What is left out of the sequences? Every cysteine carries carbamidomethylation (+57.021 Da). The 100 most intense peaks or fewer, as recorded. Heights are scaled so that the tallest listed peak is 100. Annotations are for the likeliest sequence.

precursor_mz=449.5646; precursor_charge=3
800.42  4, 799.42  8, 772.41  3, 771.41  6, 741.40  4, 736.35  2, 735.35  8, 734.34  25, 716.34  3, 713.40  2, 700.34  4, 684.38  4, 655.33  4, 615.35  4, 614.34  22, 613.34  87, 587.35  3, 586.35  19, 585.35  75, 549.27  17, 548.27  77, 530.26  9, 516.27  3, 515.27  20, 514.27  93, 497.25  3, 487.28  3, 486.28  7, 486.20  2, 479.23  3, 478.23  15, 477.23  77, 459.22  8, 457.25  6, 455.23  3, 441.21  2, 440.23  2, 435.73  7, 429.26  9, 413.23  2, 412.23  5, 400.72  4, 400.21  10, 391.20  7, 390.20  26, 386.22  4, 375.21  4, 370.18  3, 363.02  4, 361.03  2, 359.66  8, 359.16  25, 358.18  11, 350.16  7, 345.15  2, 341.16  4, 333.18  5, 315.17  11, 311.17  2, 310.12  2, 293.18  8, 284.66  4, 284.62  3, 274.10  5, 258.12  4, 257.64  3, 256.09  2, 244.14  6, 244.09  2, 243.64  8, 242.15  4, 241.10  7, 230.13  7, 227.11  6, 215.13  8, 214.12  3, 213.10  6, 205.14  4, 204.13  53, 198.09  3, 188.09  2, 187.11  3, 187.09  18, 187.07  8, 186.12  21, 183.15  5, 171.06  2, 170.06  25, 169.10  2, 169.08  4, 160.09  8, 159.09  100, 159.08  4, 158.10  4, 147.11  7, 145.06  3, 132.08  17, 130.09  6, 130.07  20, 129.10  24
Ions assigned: Imm-W = 159.09 | b_5 = 514.27 | b_6 = 613.34 | y_5 = 477.23 | y_6 = 548.27 | a_6 = 585.35 | y_2 = 204.13 | y_4 = 390.20 | y_7-17^2 = 359.16 | y_7 = 734.34 | y_1-18 = 129.10 | b_6+i = 614.34 | y_2-18 = 186.12 | b_5+i = 515.27 | a_6+i = 586.35 | y_4-17^2 = 187.09 | y_6+i = 549.27 | y_5+i = 478.23 | y_3-18 = 315.17 | b_3 = 358.18 | b_7^2 = 400.21 | a_4 = 429.26 | y_6-18 = 530.26 | y_7+i = 735.35 | Imm-W+i = 160.09 | y_5-18 = 459.22 | b_7 = 799.42 | y_7-17^2+i = 359.66 | internal GE = 187.07 | a_5 = 486.28 | y_1 = 147.11 | internal WA-28 = 230.13 | b_8^2 = 435.73 | y_4+i = 391.20 | b_4 = 457.25 | b_2-17 = 227.11 | b_2 = 244.14 | y_1-17 = 130.09 | internal SGE = 274.10 | y_3 = 333.18 | b_6+2i = 615.35 | y_2+i = 205.14 | internal WA = 258.12 | internal AS = 159.08 | b_7^2+i = 400.72 | b_3-17 = 341.16 | b_7+i = 800.42 | b_5-17 = 497.25 | b_5^2 = 257.64 | b_5+2i = 516.27 | y_2-17 = 187.11 | a_6+2i = 587.35 | internal NV = 214.12 | y_7-18 = 716.34 | y_5+2i = 479.23 | a_5+i = 487.28 | internal SG = 145.06 | b_4-17 = 440.23 | y_7+2i = 736.35 | internal SGE-18 = 256.09 | internal GEG = 244.09
Putative peptide: SRNVGVWASGEGK
Chance of being right: 0.99
Formula: C57H91N19O19; Share of listed intensity explained: 83%; Backbone bonds with an ion: 11 of 12; Organism: Homo sapiens

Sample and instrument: The sample originates from Homo sapiens. For these spectra the fragmentation method was HCD.